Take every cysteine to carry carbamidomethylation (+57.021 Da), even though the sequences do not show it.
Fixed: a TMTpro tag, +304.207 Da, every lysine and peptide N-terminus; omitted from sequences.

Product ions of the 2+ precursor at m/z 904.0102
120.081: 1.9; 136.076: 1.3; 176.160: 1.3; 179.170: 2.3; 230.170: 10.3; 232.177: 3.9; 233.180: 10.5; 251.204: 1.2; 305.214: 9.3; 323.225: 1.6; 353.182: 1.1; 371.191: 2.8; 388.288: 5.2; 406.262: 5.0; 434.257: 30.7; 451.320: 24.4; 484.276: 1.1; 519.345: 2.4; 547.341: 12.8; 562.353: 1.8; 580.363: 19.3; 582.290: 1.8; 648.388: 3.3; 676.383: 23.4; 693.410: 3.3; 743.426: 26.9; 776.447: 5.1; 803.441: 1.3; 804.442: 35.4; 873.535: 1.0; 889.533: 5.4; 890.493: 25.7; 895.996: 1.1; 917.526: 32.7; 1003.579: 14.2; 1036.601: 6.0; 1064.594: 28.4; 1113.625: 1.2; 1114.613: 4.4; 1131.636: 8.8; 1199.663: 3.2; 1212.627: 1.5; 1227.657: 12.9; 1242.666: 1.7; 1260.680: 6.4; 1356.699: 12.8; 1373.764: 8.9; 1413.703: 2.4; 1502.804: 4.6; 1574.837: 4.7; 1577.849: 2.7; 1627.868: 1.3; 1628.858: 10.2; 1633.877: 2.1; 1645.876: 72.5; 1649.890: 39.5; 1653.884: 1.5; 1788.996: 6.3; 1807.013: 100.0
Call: ELEQLFYEK (secure)
Modified residues: only the fixed ones
Theoretical neutral mass: 1806.0060 Da
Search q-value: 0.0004
Neutral mass: 1806.006 Da
Order not fixed by the main ion series: none
Annotation: 120.081 immonium F; 136.076 immonium Y; 305.214 tag ion; 353.182 LEQ-H2O internal; 371.191 LEQ internal; 406.262 a1; 434.257 b1; 451.320 y1; 484.276 LEQL internal; 519.345 a2; 547.341 b2; 562.353 y2-H2O; 580.363 y2; 648.388 a3; 676.383 b3; 743.426 y3; 776.447 a4; 804.442 b4; 889.533 a5; 890.493 y4; 917.526 b5; 1003.579 y5; 1036.601 a6; 1064.594 b6; 1113.625 y6-H2O; 1114.613 y6-NH3; 1131.636 y6; 1199.663 a7; 1227.657 b7; 1242.666 y7-H2O; 1260.680 y7; 1356.699 b8; 1373.764 y8; 1807.013 p

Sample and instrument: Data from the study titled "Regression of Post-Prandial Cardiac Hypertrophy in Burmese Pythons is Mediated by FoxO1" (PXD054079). Source organism: Python bivittatus. Recorded for this sample: material: heart ventricle tissue; mixed: pooled feeding timepoints (TMT multiplex). Peptides were generated by digestion with trypsin. Instrument used: Q Exactive HF-X. Fragment m/z values are singly charged equivalents where a charge could be assigned, and as recorded otherwise.